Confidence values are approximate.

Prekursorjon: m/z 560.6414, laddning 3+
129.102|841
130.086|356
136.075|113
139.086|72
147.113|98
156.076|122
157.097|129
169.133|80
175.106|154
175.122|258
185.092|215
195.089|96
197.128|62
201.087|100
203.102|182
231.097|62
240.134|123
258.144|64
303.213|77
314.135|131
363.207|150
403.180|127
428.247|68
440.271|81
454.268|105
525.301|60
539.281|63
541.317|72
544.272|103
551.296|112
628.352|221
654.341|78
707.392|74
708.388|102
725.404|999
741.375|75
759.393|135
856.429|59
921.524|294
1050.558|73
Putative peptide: TTEAVKEPVPSTHKR [very strong, 99%]
Chemical formula: C72H122N22O24 | Mass error: +1.3 ppm | Cleavages seen: 11 of 14 | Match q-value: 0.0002
Annotated peaks: internal-PV-CO = 169.133; a2 = 175.106; y1 = 175.122; b2-H2O = 185.092; internal-PV = 197.128; internal-EA = 201.087; b2 = 203.102; internal-TE = 231.097; internal-KE-H2O = 240.134; internal-KE = 258.144; y2 = 303.213; b3-H2O = 314.135; y6^2 = 363.207; b4 = 403.180; internal-EAVK = 428.247; y3 = 440.271; y4 = 541.317; y5 = 628.352; y6-H2O = 707.392; y6-NH3 = 708.388; y6 = 725.404; b7-H2O = 741.375; b7 = 759.393; b8 = 856.429; y8 = 921.524; y9 = 1050.558

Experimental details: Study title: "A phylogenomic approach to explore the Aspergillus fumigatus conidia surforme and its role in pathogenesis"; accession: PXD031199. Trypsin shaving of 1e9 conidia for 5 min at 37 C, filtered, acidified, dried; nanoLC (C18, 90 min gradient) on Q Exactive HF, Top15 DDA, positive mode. Recorded for this sample: material: conidial surface peptides (trypsin shaving); medium: potato dextrose agar. enzyme=trypsin. The experiment used Q Exactive HF as its mass spectrometer.